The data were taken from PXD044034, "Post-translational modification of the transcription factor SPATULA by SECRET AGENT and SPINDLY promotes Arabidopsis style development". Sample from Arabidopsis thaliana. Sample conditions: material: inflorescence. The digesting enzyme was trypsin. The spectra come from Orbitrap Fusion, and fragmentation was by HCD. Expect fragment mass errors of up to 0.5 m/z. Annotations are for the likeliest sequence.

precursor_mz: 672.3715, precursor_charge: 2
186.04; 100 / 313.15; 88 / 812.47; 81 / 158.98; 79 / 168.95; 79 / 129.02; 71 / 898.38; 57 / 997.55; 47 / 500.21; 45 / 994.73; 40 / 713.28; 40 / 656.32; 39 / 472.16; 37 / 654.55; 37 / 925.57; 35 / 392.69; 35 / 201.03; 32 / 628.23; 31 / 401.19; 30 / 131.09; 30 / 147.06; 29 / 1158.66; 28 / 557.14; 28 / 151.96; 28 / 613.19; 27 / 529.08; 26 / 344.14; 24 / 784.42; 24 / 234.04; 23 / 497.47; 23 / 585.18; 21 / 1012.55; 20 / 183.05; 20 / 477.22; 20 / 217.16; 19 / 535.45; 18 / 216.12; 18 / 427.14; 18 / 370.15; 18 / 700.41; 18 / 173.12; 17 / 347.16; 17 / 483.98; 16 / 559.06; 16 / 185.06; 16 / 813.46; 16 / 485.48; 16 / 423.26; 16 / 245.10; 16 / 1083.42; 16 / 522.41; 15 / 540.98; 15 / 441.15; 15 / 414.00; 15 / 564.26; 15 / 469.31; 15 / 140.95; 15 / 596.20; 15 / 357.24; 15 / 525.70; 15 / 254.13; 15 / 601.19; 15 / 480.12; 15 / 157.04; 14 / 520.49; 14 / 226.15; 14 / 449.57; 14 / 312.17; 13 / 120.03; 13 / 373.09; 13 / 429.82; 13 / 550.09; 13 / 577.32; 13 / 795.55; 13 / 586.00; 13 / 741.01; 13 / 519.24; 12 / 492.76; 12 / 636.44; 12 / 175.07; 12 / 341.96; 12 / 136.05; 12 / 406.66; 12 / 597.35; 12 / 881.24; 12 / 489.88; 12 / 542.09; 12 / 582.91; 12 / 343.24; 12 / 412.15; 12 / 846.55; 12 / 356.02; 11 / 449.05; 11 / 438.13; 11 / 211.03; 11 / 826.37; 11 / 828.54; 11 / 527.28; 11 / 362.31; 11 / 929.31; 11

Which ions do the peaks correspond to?
147.06: y2
234.04: y3
347.16: y4
846.55: y9
1158.66: y12
186.04: b2
370.15: b4
898.38: b9
997.55: b10
129.02: y2-H2O
216.12: y3-H2O
168.95: b2-NH3
577.32: b6-H2O
120.03: immonium F

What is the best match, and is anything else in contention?
1. GQPSKPFVGVLSAG [0.99]

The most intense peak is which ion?
The ion observed at m/z 186.04 is b2. It represents the first 2 residues (GQ), charge 1+.

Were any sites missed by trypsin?
No missed sites.